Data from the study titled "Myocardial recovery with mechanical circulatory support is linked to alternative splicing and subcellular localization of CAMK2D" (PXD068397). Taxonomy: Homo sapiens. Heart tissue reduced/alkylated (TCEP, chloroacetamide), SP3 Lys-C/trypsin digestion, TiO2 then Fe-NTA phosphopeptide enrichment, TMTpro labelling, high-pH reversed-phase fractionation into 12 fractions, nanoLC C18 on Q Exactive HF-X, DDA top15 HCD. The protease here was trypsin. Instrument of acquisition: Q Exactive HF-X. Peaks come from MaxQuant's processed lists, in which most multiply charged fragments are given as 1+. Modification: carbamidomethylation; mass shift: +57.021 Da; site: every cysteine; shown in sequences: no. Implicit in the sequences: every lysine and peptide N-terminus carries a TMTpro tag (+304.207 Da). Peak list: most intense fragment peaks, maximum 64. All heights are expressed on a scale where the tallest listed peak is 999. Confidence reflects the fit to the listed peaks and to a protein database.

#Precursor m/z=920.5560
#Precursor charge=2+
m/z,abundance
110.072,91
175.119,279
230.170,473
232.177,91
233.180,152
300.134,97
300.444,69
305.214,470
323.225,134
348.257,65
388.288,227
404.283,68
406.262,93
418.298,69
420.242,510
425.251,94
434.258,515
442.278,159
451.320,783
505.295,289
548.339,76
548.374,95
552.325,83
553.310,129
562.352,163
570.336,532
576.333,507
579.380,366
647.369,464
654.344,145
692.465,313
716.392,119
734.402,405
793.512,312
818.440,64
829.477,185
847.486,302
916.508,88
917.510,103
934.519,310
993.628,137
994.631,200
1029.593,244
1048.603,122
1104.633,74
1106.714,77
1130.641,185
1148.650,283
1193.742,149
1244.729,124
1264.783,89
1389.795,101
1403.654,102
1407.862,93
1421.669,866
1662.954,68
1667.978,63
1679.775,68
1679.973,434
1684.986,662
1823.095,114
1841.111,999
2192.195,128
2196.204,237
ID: EAAASLSLTLQK - very strong
Formula: C69[13C]14H144N16[15N]4O25 | Calculated mass: 1839.0963 Da | Error: +0.6 ppm | Intensity explained: 47% | Observed mass: 1839.097 Da | Order not fixed by the main ion series: none
Peak identities: tag ion at 305.214 | a1 at 406.262 | b1 at 434.258 | y1 at 451.320 | b2 at 505.295 | a3 at 548.339 | y2-NH3 at 562.352 | b3 at 576.333 | y2 at 579.380 | b4 at 647.369 | y3 at 692.465 | b5-H2O at 716.392 | b5 at 734.402 | y4 at 793.512 | b6-H2O at 829.477 | b6 at 847.486 | b7-H2O at 916.508 | b7-H2O M+1 at 917.510 | b7 at 934.519 | y6 at 993.628 | b8-H2O at 1029.593 | y7 at 1106.714 | b9-H2O at 1130.641 | b9 at 1148.650 | y8 at 1193.742 | y9 at 1264.783 | b11 at 1389.795